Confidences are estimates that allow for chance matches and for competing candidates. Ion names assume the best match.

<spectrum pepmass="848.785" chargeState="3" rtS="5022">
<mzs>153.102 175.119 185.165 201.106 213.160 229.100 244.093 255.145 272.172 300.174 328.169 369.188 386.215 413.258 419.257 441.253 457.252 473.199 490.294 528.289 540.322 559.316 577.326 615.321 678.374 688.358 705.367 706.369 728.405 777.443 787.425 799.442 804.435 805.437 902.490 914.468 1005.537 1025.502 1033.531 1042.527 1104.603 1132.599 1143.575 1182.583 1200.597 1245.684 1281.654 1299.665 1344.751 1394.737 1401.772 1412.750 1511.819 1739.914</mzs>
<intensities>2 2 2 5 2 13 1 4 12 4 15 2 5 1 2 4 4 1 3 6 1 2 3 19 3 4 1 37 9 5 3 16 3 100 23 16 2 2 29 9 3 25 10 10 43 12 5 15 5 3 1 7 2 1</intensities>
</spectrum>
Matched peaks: 175.12 y1 +R, 272.17 y2 +P, 386.22 y3 +N, 457.25 y4 +A, 528.29 y5 +A, 615.32 y6 +S, 728.41 y7 +I, 799.44 y8 +A, 914.47 y9 +D, 1042.53 y10 +Q, 1143.58 y11 +T, 1200.60 y12 +G, 1299.67 y13 +V, 1412.75 y14 +L, 1511.82 y15 +V, 1739.91 y17 +PM, 419.26 b1 +[+304.2071]-N, 490.29 b2 +A, 577.33 b3 +S, 706.37 b4 +E, 805.44 b5 +V, 902.49 b6 +P, 1033.53 b7 +M, 1132.60 b8 +V, 1245.68 b9 +L, 1344.75 b10 +V, 1401.77 b11 +G, 255.15 y2-NH3, 369.19 y3-NH3, 1025.50 y10-NH3, 1182.58 y12-H2O, 1281.65 y13-H2O, 1394.74 y14-H2O, 559.32 b3-H2O, 688.36 b4-H2O, 787.43 b5-H2O, 678.37 a4, 777.44 a5, 1005.54 a7, 1104.60 a8, 185.17 internal VL-CO, 201.11 internal PM-CO, 213.16 internal VL, 229.10 internal PM, 244.09 internal QD, 328.17 internal VPM, 441.25 internal PMVL, 540.32 internal PMVLV
Ranked matches:
1. [+304.2071]-NASEVPMVLVGTQDAISAANPR	99%
PTMs: a TMTpro tag on the N-terminus
Share of listed intensity explained: 98%
Residues the ladder does not order: none

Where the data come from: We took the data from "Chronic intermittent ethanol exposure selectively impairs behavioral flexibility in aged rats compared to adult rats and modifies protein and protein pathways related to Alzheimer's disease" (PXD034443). The sample was sourced from Rattus norvegicus. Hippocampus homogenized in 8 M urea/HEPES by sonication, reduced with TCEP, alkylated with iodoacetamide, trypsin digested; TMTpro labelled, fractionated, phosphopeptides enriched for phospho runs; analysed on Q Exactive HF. Sample conditions: material: hippocampus; time: aged (70 weeks old at start); tmt mix: ethanol gavage and water gavage rats; fraction: 1. Digestion was done with trypsin. Recorded on Q Exactive HF.